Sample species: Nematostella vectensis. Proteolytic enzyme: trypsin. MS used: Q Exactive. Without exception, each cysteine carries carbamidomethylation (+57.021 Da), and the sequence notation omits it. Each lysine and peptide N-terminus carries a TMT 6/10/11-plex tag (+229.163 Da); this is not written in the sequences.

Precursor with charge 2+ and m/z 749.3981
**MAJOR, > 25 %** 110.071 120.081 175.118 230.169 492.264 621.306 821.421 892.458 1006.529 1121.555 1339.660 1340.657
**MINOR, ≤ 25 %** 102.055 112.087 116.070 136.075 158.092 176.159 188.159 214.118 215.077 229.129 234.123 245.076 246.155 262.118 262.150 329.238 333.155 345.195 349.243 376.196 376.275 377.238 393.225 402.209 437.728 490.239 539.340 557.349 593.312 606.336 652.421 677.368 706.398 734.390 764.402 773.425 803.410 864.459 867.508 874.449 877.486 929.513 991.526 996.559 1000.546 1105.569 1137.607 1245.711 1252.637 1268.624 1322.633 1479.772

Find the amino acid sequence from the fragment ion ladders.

Converting the precursor at m/z 749.3981 (2+) to neutral mass gives 1496.782 Da.

y ladder (C-terminus first), start = water + proton (19.018):
y1 175.118: +156.100 = R
y2 246.155: +71.037 = A
y3 393.225: +147.070 = F
y5 606.336: +213.111 = possibly G + R, or N + V (order not shown)
y6 677.368: +71.032 = A
y7 764.402: +87.034 = S
y8 877.486: +113.084 = L/I
y9 1006.529: +129.043 = E
y10 1121.555: +115.026 = D
MH+ exceeds the last y ion by 376.23, corresponding to F with the terminal +229.16

Starting from a proton (1.007), the b series reads from the N-terminus:
b1 377.238: +376.231 = F with the terminal +229.16
b2 492.264: +115.026 = D
b3 621.306: +129.042 = E
b4 734.390: +113.084 = L/I
b5 821.421: +87.031 = S
b6 892.458: +71.037 = A
b7 991.526: +99.068 = V
b8 1105.569: +114.043 = N
b9 1252.637: +147.068 = F
Whole peptide (MH+, less water) minus the last b ion: 227.14 = possibly A + R, or L/I + N, or Q + V (order not shown)

Match: FDEISAVNFAR, calculated mass 1496.783 Da. The mass differences alone cannot distinguish L from I.

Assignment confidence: confident
Peak labels:
m/z 102.055: imm E
m/z 112.087: imm R-NH3
m/z 120.081: imm F
m/z 158.092: y1-NH3
m/z 175.118: y1
m/z 214.118: int(VN)
m/z 229.129: y2-NH3
m/z 230.169: intact tag
m/z 234.123: int(NF-CO)
m/z 245.076: int(DE)
m/z 246.155: y2
m/z 262.118: int(NF)
m/z 333.155: int(NFA)
m/z 349.243: a1
m/z 376.196: y3-NH3
m/z 377.238: b1
m/z 393.225: y3
m/z 490.239: y4-NH3
m/z 492.264: b2
m/z 593.312: a3
m/z 606.336: y5
m/z 621.306: b3
m/z 677.368: y6
m/z 706.398: a4
m/z 734.390: b4
m/z 764.402: y7
m/z 803.410: b5-H2O
m/z 821.421: b5
m/z 864.459: a6
m/z 874.449: b6-H2O
m/z 877.486: y8
m/z 892.458: b6
m/z 991.526: b7
m/z 1006.529: y9
m/z 1105.569: b8
m/z 1121.555: y10
m/z 1252.637: b9